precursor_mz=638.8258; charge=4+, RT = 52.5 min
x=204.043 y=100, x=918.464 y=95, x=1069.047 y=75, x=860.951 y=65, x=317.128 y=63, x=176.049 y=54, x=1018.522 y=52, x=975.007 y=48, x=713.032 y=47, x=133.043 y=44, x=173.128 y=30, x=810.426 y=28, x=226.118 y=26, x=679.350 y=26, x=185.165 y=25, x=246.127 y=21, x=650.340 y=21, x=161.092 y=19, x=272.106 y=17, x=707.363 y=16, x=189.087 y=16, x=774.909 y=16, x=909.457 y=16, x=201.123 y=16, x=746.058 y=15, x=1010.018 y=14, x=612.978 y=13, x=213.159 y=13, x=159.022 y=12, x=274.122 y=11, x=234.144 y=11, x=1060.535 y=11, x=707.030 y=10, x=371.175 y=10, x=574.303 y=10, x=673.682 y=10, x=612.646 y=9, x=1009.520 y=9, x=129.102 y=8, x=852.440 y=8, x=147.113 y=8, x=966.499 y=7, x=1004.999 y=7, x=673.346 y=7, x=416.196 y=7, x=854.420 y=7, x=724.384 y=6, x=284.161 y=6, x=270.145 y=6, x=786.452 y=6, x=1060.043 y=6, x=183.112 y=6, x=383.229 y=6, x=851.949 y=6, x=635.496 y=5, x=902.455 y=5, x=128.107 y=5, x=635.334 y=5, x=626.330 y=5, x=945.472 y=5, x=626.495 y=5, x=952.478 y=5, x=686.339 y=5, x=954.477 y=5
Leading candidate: [+43.0058]-C[+57.0215]LVTSLDTATAGHGRRTQHNVSK
Confidence in the match: 0.90
Calculated mass: 2551.2674 Da | Mass error: +2.6 ppm | Share of listed intensity explained: 82% | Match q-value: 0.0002 | Protein match: Kinesin-like protein KIF20B isoform X1 (LOC113499871, A0A7E5W7P1) | Protein's organism: Trichoplusia ni
Annotated peaks: y1-H2O at 129.102, imm. C(cam) at 133.043, y1 at 147.113, TS-CO internal at 161.092, VT-CO internal at 173.128, a1 at 176.049, VT-H2O internal at 183.112, LV-CO internal at 185.165, TS internal at 189.087, VT internal at 201.123, b1 at 204.043, LV internal at 213.159, y2 at 234.144, b2 at 317.128, b3 at 416.196, y16+++ at 574.303, y17+++ at 612.646, y17+++ isotope at 612.978, y18+++ at 650.340, y19+++ at 679.350, y20+++ at 713.032, y13++ at 724.384, y21+++ at 746.058, y14++ at 774.909, y15++ at 810.426, y16-H2O++ at 851.949, y16-NH3++ at 852.440, y16++ at 860.951, y17-H2O++ at 909.457, y17++ at 918.464, y18-NH3++ at 966.499, y18++ at 975.007, y19-H2O++ at 1009.520, y19-NH3++ at 1010.018, y19++ at 1018.522, y20-H2O++ at 1060.043, y20-NH3++ at 1060.535, y20++ at 1069.047

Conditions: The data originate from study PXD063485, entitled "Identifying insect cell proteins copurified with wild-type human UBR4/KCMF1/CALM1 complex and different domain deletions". Source organism: Trichoplusia ni. Conditions of this sample: strain: High Five cells; material: purified recombinant human UBR4/KCMF1/CALM1 complex with copurified insect proteins; extract: HisTrap affinity and size-exclusion purification. Digestion enzyme: trypsin. Instrument: Orbitrap Exploris 480 (fragmentation by HCD).